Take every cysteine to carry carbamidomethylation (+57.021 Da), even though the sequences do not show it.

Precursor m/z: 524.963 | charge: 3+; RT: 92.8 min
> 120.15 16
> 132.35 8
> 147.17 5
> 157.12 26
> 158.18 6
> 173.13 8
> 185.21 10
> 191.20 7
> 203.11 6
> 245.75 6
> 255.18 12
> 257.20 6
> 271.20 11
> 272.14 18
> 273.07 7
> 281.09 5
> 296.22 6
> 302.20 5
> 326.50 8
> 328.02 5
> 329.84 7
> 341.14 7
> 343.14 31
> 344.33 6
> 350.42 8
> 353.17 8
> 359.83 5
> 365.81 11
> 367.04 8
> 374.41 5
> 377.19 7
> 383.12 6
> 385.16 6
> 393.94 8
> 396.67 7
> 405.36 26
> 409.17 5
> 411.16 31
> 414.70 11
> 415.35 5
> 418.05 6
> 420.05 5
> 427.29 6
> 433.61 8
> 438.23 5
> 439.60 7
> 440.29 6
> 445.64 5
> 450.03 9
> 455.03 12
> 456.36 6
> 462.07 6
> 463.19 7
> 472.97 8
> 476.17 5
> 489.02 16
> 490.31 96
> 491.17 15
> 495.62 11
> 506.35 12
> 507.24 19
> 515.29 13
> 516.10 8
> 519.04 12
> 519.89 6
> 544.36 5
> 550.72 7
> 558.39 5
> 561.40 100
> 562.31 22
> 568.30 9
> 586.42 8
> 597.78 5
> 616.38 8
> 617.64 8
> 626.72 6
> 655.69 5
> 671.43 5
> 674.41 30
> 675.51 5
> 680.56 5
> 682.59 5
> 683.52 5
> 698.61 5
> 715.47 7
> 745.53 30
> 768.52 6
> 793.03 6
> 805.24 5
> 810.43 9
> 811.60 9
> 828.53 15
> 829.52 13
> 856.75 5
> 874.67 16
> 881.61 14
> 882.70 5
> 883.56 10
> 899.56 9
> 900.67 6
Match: LASNSLLEALAFAPR [99%]
Modifications: none
Chemical formula: C71H117N19O21
Matched intensity: 48%
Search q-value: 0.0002
Order taken from the database: L1-A2, S3-L6, A13-R15
Peak assignments:
ion	m/z
imm(F)	120.15
a2+ or y1-H2O+	157.12
b2+	185.21
y2-NH3+ or b3-NH3+	255.18
y2+ or b3+	272.14
y3+	343.14
b7++	350.42
b8++	414.70
y4+	490.31
y4+ isotope	491.17
b10++	507.24
precursor-H2O+++	519.04
y5+	561.40
y5+ isotope	562.31
b6-H2O+	568.30
b6+	586.42
y6+	674.41
y6+ isotope	675.51
y7+	745.53
b8-H2O+	810.43
b8+	828.53
y8+	874.67
b9+	899.56
b9+ isotope	900.67

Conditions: The sample was sourced from Methylorubrum extorquens PA1. Recorded for this sample: strain: PA1; material: bacterial cells. Protein digestion was performed with trypsin. Spectra were recorded on Orbitrap Fusion using HCD fragmentation. MS2 resolution: low (0.5 m/z tolerance).